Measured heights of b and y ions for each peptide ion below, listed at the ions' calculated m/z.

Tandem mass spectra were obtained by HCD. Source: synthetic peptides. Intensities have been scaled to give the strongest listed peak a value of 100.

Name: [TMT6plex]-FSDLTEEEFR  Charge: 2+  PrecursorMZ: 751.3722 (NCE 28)
[175.119 26] y1
[322.187 100] y2
[377.239 25] b1
[451.230 19] y3
[464.271 6] b2
[579.298 80] b3
[580.273 30] y4
[692.382 8] b4
[793.429 11] b5
[810.363 7] y6
[922.472 32] b6
[923.447 69] y7
[1038.474 6] y8
[1051.515 28] b7
[1125.506 20] y9
[1180.557 72] b8
[1327.625 10] b9

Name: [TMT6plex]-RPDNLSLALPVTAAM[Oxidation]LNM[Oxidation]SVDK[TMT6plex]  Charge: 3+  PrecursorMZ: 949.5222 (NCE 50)
[193.639 1] b1^2+
[299.679 52] b3^2+
[356.701 22] b4^2+
[376.276 100] y1
[386.271 36] b1
[413.243 12] b5^2+
[456.759 70] b6^2+
[483.324 4] b2
[491.303 41] y2
[513.301 49] b7^2+
[548.819 61] b8^2+
[590.371 23] y3
[598.351 57] b3
[605.361 14] b9^2+
[653.888 4] b10^2+
[677.403 22] y4
[712.394 16] b4
[825.478 7] b5
[911.486 3] y15^2+
[912.510 31] b6
[1025.594 23] b7
[1096.631 39] b8
[1209.715 17] b9
[1405.836 1] b11

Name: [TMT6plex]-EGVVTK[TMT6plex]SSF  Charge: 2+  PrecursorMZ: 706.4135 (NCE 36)
[166.086 1] y1
[253.118 2] y2
[359.213 63] b1
[416.234 48] b2
[515.303 100] b3
[536.842 41] b6^2+
[580.358 36] b7^2+
[614.371 69] b4
[623.874 30] b8^2+
[697.408 69] y4
[715.419 31] b5
[798.456 54] y5
[897.524 45] y6
[996.593 7] y7
[1053.614 41] y8

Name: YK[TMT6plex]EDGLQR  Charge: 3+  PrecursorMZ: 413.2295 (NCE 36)
[175.119 63] y1
[208.634 2] y3^2+
[261.168 1] b2^2+
[303.178 41] y2
[416.262 11] y3
[473.283 100] y4
[521.328 44] b2
[537.809 43] y7^2+
[588.310 35] y5
[650.371 4] b3
[717.353 34] y6
[765.398 2] b4
[822.419 3] b5

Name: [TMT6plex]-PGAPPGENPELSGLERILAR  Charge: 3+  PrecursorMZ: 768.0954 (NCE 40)
[175.119 44] y1
[246.156 6] y2
[314.716 10] y5^2+
[327.223 1] b1
[359.240 6] y3
[384.244 34] b2
[435.780 1] y7^2+
[455.282 100] b3
[464.290 3] y8^2+
[472.324 11] y4
[507.806 3] y9^2+
[552.334 10] b4
[564.348 17] y10^2+
[628.425 5] y5
[677.396 15] y12^2+
[706.409 13] b6
[734.418 14] y13^2+
[757.468 1] y6
[798.939 2] y14^2+
[827.450 5] y15^2+
[835.451 23] b7
[875.976 20] y16^2+
[915.981 35] b16^2+
[924.502 51] y17^2+
[927.573 4] y8
[949.494 31] b8
[960.021 5] y18^2+
[988.532 6] y19^2+
[1014.605 6] y9
[1029.065 4] b18^2+
[1064.584 12] b19^2+
[1127.690 6] y10
[1175.589 5] b10
[1256.732 1] y11
[1353.785 6] y12
[1467.828 2] y13
[1674.854 2] b15
[1750.945 2] y16
[1830.955 2] b16

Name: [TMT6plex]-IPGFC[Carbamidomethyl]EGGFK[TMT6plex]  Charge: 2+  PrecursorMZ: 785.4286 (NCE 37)
[343.254 79] b1
[376.276 33] y1
[440.307 2] b2
[463.734 2] y6^2+
[497.328 4] b3
[523.344 9] y2
[580.366 11] y3
[614.305 22] y9^2+
[637.387 39] y4
[644.397 3] b4
[766.430 17] y5
[804.428 2] b5
[926.460 19] y6
[933.470 2] b6
[1047.513 1] b8
[1073.529 11] y7
[1130.550 13] y8
[1194.582 3] b9
[1227.603 100] y9

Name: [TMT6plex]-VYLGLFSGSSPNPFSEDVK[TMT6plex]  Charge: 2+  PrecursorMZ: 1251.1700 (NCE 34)
[329.239 50] b1
[376.276 61] y1
[475.344 100] y2
[492.302 65] b2
[590.371 34] y3
[605.386 48] b3
[662.407 48] b4
[719.414 12] y4
[775.492 67] b5
[806.446 18] y5
[922.560 33] b6
[1009.592 32] b7
[1050.567 67] y7
[1153.646 24] b9
[1240.677 29] b10
[1261.663 59] y9
[1348.695 14] y10
[1451.773 27] b12
[1492.748 26] y12
[1579.780 17] y13

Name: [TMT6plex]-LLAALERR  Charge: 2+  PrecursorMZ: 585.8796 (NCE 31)
[175.119 100] y1
[331.220 24] y2
[343.254 13] b1
[456.338 7] b2
[498.824 13] b7^2+
[527.375 7] b3
[598.413 7] b4
[644.384 4] y5
[711.497 9] b5
[715.421 6] y6
[828.505 9] y7
[840.539 30] b6
[996.640 69] b7

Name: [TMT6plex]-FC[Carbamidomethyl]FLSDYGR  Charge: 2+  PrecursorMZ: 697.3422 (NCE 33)
[175.119 13] y1
[232.140 2] y2
[377.239 11] b1
[395.204 100] y3
[510.231 2] y4
[537.269 8] b2
[597.263 3] y5
[684.338 11] b3
[710.347 3] y6
[797.422 8] b4
[857.415 3] y7
[884.454 4] b5
[999.481 43] b6
[1017.446 7] y8
[1162.544 2] b7
[1219.566 3] b8

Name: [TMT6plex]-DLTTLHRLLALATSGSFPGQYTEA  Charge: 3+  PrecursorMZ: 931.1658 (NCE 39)
[219.098 8] y2
[320.145 8] y3
[345.197 84] b1
[458.281 23] b2
[483.209 7] y4
[533.814 31] b7^2+
[559.329 20] b3
[590.356 23] b8^2+
[646.898 43] b9^2+
[660.377 24] b4
[682.417 76] b10^2+
[738.959 95] b11^2+
[765.341 18] y7
[773.461 24] b5
[774.477 100] b12^2+
[825.001 36] b13^2+
[868.517 22] b14^2+
[897.028 70] b15^2+
[910.520 9] b6
[940.544 70] b16^2+
[1014.078 22] b17^2+
[1363.826 9] b10
[1476.910 7] b11

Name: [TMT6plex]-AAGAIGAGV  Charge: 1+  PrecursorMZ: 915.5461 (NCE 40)
[175.108 3] y2
[301.207 34] b1
[372.244 24] b2
[429.266 36] b3
[500.303 100] b4
[613.387 37] b5
[670.409 34] b6
[741.446 16] b7
[798.467 10] b8

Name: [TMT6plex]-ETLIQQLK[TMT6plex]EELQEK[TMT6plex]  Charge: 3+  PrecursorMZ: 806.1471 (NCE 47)
[359.213 89] b1
[376.276 56] y1
[460.260 100] b2
[505.318 23] y2
[573.345 90] b3
[633.377 17] y3
[681.406 2] y7^2+
[686.429 40] b4
[706.948 4] b8^2+
[746.461 12] y4
[771.469 5] b9^2+
[814.487 22] b5
[835.990 3] b10^2+
[875.504 7] y5
[942.546 17] b6
[1004.546 7] y6
[1055.630 7] b7
[1361.804 1] y7

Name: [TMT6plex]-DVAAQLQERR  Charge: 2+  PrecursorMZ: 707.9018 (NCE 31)
[175.119 100] y1
[331.220 21] y2
[345.197 29] b1
[444.266 9] b2
[486.273 2] y8^2+
[515.303 10] b3
[535.807 99] y9^2+
[586.340 7] b4
[588.321 3] y4
[620.846 23] b9^2+
[714.398 11] b5
[827.482 8] b6
[829.464 3] y6
[900.501 4] y7
[955.541 7] b7
[971.538 5] y8
[1070.607 14] y9
[1084.584 29] b8
[1240.685 59] b9